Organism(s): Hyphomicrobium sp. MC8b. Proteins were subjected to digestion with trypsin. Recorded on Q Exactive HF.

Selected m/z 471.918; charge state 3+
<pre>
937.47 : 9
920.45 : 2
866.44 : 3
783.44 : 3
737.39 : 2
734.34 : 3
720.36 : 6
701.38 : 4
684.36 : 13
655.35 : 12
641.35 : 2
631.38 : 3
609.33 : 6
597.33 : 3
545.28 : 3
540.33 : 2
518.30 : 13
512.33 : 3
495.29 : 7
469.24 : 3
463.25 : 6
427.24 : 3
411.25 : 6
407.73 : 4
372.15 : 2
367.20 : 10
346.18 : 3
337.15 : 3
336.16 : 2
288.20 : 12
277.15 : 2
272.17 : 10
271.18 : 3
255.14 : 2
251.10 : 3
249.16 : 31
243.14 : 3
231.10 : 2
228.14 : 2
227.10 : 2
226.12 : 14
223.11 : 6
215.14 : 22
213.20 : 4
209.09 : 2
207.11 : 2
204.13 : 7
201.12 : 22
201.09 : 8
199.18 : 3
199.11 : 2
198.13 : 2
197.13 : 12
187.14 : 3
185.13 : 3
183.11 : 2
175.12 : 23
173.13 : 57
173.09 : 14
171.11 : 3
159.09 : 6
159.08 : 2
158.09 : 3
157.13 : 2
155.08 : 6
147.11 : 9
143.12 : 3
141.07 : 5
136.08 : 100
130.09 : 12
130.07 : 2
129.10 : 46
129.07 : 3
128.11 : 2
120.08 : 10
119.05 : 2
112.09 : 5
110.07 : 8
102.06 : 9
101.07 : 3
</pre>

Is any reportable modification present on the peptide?
Negative.

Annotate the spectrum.
147.11: y1 +K; 204.13: y2 +G; 367.20: y3 +Y; 495.29: y4 +K; 609.33: y5 +N; 737.39: y6 +Q; 866.44: y7 +E; 937.47: y8 +A; 469.24: y8^2; 277.15: b2 +LY; 129.10: y1-H2O; 130.09: y1-NH3; 720.36: y6-NH3; 920.45: y8-NH3; 346.18: b3-H2O; 249.16: a2; 372.15: int(EQN); 101.07: imm Q; 102.06: imm E; 136.08: imm Y

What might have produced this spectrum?
LYSLAEQNKYGK
Probability: 99%
Could also be: none found

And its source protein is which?
Replicative DNA helicase (SAMN04488557_3983, A0A1I7NWA2, Hyphomicrobium facile), residues 183 to 194 (shared; other genes: 1).